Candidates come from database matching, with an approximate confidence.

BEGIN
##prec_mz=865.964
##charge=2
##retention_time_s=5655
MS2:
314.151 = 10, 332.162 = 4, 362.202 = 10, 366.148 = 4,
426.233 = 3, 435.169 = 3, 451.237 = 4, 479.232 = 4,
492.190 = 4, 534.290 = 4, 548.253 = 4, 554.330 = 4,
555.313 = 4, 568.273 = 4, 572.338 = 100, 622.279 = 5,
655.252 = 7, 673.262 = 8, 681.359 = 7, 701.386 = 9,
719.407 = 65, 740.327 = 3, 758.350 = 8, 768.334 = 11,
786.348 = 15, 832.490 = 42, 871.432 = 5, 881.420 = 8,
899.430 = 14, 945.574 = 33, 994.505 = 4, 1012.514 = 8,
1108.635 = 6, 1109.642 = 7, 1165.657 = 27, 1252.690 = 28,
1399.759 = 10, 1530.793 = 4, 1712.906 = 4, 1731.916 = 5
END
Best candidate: ISMFSGYLLFPINTK
Confidence in the match: 0.99
Alternative assignments: none
Share of listed intensity explained: 87% | Protein match: Cerebellin-2 (LOC123727253, A0ABM3CYA5) | Protein positions: 215-229 | Order not shown by the fragments: I1-S2, P11-I12, N13-K15
Peak annotations:
b3-H2O 314.151
b3 332.162
y3 362.202
internal SMF 366.148
internal PINT 426.233
a4 451.237
b4 479.232
b5-H2O 548.253
y5-H2O 554.330
y5-NH3 555.313
y5 572.338
y6 719.407
a7 758.350
b7-H2O 768.334
b7 786.348
y7 832.490
a8 871.432
b8-H2O 881.420
b8 899.430
y8 945.574
b9-H2O 994.505
b9 1012.514
y9 1108.635
y9 iso1 1109.642
y10 1165.657
y11 1252.690
y12 1399.759
y13 1530.793

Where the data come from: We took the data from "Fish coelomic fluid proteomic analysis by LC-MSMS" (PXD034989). Digestion was done with trypsin. For these measurements the instrument was timsTOF Pro.